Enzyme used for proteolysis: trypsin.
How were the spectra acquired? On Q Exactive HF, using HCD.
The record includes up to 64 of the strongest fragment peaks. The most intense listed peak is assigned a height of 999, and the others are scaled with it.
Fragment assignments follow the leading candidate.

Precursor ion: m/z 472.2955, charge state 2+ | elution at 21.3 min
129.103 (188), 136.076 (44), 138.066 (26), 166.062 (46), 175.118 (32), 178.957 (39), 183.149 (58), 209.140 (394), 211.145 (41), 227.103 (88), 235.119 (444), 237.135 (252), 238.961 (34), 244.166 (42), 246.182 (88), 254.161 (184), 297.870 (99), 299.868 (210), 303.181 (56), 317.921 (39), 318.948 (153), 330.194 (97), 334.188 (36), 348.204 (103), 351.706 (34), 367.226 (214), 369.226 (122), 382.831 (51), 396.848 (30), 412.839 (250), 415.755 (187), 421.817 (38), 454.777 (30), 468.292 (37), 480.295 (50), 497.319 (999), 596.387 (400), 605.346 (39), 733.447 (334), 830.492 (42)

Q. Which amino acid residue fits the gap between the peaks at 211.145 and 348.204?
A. Peak-to-peak difference 137.059; matches histidine (H), residue mass 137.059.

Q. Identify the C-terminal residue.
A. The residue is lysine (K).

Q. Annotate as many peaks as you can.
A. 129.103: y1-H2O, 183.149: a2, 209.140: HV-CO internal, 211.145: b2, 235.119: PH internal, 237.135: HV internal, 244.166: y2, 254.161: PR internal, 330.194: b3-H2O, 334.188: PHV internal, 348.204: b3, 367.226: y6^2, 415.755: y7^2, 480.295: y4-NH3, 497.319: y4, 596.387: y5, 733.447: y6, 830.492: y7

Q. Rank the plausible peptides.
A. LPHVPRPK
Certainty: 99%
Alternative assignments: none close

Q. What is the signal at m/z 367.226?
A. The peak at m/z 367.226 belongs to y6^2, i.e. the last 6 residues (HVPRPK), charge 2+.